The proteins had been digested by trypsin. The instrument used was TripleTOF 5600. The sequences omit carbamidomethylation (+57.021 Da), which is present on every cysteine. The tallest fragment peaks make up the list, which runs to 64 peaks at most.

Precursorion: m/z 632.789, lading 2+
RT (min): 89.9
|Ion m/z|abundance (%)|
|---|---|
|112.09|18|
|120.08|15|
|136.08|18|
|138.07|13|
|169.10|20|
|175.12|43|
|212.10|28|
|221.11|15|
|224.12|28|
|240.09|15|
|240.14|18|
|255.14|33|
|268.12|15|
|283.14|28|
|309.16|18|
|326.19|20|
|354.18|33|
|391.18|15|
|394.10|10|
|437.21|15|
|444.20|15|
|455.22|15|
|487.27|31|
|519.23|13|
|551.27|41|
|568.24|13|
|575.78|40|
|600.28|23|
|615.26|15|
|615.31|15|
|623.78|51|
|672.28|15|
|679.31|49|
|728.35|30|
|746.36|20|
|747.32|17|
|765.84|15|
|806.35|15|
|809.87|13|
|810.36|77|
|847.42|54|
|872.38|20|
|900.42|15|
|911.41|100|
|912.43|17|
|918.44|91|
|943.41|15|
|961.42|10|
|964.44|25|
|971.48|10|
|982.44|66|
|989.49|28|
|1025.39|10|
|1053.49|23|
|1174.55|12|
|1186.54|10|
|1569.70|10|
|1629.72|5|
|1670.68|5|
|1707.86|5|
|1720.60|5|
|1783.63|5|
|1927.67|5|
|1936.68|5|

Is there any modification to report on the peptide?
Yes, it is modified: oxidation on M12.

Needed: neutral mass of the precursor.
1263.563 Da = 2 × (m/z − 1.00728).

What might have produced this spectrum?
- GGPAATMQSAAM[Oxidation]R (prob. 90%)

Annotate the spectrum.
[(911.41, "y_8"), (918.44, "y_9-64"), (810.36, "y_7"), (982.44, "y_9"), (623.78, "p-18^2"), (679.31, "y_6"), (175.12, "y_1"), (551.27, "y_5"), (575.78, "y_11^2"), (255.14, "a_4"), (354.18, "b_5"), (212.10, "b_3"), (283.14, "b_4"), (964.44, "y_9-18"), (1053.49, "y_10"), (600.28, "internal-PAATMQ"), (746.36, "y_7-64"), (872.38, "b_10"), (455.22, "b_6"), (437.21, "b_6-18")]

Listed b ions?
b3, b4, b5, b6 and b10.

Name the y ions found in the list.
y1, y5, y6, y7, y8, y9, y10 and y11.

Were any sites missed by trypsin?
It has none.